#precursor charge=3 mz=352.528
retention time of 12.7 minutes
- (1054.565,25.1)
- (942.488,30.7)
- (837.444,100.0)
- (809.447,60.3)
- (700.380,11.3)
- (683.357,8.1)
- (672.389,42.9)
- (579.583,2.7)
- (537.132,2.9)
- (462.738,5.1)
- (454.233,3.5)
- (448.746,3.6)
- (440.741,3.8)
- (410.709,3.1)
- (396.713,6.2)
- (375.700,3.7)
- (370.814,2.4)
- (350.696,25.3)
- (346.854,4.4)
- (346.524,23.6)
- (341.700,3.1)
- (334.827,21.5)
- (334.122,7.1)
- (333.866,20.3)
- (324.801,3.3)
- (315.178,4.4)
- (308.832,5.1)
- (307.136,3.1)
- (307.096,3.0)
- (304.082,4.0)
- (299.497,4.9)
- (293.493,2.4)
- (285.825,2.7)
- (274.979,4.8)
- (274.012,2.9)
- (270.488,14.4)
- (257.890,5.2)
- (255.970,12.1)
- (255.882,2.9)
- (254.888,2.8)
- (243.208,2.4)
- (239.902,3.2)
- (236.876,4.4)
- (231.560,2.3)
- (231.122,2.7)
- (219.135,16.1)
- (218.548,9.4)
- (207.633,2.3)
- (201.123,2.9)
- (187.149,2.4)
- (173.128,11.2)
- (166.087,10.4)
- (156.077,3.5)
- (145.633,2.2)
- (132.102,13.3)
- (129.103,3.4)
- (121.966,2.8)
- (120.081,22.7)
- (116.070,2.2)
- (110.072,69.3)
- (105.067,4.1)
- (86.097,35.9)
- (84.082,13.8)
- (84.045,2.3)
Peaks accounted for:
84.045  Imm-Q-NH3
86.097  Imm-L/I
110.072  Imm-H
132.102  y1
201.123  y2-H2O
207.633  b3²⁺
219.135  y2
315.178  b5²⁺
346.524  p-H2O³⁺
346.854  p-NH3³⁺
350.696  b6²⁺
410.709  b7-NH3²⁺
454.233  b8-NH3²⁺
462.738  b8²⁺
672.389  a6
683.357  b6-NH3
700.380  b6
809.447  a7
837.444  b7
Proposed sequence: RTRQSAHSL (confidence 0.98)
Chemical formula: C42H74N18O14
Explained intensity: 58%
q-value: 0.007
Species: Homo sapiens
Measured neutral mass: 1054.562 Da

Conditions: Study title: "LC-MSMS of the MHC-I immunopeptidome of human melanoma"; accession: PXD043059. Material from Homo sapiens was analysed. The sample: extract: MHC class I immunoprecipitated peptides. Peptides analyzed as is, no protease digest. Instrument of acquisition: orbitrap.